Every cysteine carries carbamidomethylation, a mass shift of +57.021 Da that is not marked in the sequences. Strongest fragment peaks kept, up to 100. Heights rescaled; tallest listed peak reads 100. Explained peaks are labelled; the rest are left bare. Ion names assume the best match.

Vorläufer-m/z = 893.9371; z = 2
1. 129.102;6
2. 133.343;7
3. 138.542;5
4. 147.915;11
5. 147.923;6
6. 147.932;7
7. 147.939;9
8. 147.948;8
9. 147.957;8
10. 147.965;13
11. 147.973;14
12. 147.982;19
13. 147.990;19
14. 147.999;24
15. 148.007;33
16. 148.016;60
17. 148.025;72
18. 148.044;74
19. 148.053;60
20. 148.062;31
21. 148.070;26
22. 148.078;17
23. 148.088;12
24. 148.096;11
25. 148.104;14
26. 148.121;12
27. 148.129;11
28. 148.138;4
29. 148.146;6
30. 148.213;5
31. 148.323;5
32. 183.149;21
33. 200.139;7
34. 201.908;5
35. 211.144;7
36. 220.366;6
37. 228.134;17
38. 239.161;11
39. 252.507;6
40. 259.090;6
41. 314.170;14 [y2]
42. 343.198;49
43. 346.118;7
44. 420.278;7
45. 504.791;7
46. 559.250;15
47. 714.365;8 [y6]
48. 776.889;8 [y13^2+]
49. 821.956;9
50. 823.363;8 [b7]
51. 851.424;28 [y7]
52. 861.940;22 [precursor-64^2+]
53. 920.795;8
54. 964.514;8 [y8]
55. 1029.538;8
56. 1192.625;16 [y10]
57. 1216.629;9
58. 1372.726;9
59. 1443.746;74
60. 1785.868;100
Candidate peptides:
  AYNM(+15.99)VDIIHSVVDER(+10.01), probability 0.75
Measured neutral mass: 1785.860 Da

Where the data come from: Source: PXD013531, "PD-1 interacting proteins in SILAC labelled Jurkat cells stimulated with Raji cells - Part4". organism=Homo sapiens. Recorded for this sample: strain: Jurkat T cells with heavy-labelled Raji B cells; material: PD-1-OST affinity-purified complexes from cell lysate; extract: Strep-Tactin affinity purification. The protein sample was treated with trypsin for digestion. Acquisition was done on Orbitrap Fusion Lumos. Fragment m/z values are singly charged equivalents where a charge could be assigned, and as recorded otherwise.